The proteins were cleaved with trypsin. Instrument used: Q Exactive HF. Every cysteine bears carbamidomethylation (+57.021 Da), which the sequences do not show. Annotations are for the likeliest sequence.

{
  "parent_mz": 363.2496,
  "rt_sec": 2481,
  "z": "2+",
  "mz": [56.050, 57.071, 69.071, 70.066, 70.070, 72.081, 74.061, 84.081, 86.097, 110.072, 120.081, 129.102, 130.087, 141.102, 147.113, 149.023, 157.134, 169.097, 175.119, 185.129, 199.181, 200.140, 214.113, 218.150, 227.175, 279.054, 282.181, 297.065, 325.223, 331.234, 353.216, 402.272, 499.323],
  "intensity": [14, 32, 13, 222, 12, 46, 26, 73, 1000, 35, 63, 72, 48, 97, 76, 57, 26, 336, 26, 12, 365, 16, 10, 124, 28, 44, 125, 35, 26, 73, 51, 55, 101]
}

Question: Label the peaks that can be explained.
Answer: 147.11 [y1 +K] | 218.15 [y2 +A] | 331.23 [y3 +I] | 402.27 [y4 +A] | 499.32 [y5 +P] | 227.18 [b2 +LI] | 129.10 [y1-H2O] | 130.09 [y1-NH3] | 200.14 [y2-H2O] | 199.18 [a2] | 141.10 [int PA-CO] | 157.13 [int AI-CO] | 169.10 [int PA] | 185.13 [int AI] | 282.18 [int IPA] | 353.22 [int PAIA] | 70.07 [imm. P] | 84.08 [imm. K-NH3] | 86.10 [imm. L/I]

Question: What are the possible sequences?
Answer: LIPAIAK (99%)

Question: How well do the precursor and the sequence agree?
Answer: The calculated m/z equals 363.2496; accordingly, the error equals -0.1 ppm.

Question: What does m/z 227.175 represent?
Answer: The ion b2 gives the peak at m/z 227.175; it corresponds to the first 2 residues (LI), charge 1+.

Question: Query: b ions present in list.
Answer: b2.